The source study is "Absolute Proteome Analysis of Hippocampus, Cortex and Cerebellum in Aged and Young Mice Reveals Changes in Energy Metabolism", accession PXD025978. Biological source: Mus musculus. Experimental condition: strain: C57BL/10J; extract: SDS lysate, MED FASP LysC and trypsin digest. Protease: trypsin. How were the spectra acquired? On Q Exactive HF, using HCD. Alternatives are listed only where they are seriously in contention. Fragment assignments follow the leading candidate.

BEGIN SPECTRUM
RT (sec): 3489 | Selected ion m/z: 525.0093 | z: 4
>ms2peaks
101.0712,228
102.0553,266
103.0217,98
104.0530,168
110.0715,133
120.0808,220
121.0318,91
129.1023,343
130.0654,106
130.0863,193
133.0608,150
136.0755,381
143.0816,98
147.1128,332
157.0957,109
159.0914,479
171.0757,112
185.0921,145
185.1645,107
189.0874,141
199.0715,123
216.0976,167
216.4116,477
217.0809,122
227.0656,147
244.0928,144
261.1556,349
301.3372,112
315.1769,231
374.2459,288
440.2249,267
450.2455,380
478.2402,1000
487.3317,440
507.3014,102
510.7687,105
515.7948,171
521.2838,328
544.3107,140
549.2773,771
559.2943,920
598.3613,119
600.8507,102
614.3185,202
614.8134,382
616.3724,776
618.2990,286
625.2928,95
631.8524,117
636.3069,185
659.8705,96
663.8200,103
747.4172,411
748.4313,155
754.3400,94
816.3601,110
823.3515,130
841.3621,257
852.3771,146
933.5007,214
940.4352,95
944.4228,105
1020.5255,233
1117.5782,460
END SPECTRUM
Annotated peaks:
478.2402: b4
559.2943: y9(2+)
616.3724: y5
549.2773: b5
159.0914: imm(W)
1117.5782: y9
487.3317: y4
747.4172: y6
614.8134: y10-NH3(2+)
136.0755: imm(Y)
450.2455: a4
129.1023: y1-H2O
147.1128: y1
521.2838: a5
374.2459: y3
618.2990: b6-H2O
102.0553: imm(E)
1020.5255: y8
315.1769: b3
101.0712: imm(Q)
933.5007: y7
614.3185: y10-H2O(2+)
130.0863: y1-NH3
636.3069: b6
104.0530: imm(M)
216.0976: int. DQ-CO
852.3771: b8
185.0921: int. PS
244.0928: int. DQ
189.0874: int. ST
199.0715: int. TD-H2O
217.0809: int. TD
598.3613: y5-H2O
171.0757: int. ST-H2O
157.0957: int. PS-CO
510.7687: y8(2+)
Best hit: RASYASTDQPSWMELARK
Est. probability: 99%
Molecular formula: C90H141N27O29S
Monoisotopic mass: 2096.0109 Da
Mass error: -1.3 ppm
Share of listed intensity explained: 73%
Organism: Mus musculus
Observed mass: 2096.008 Da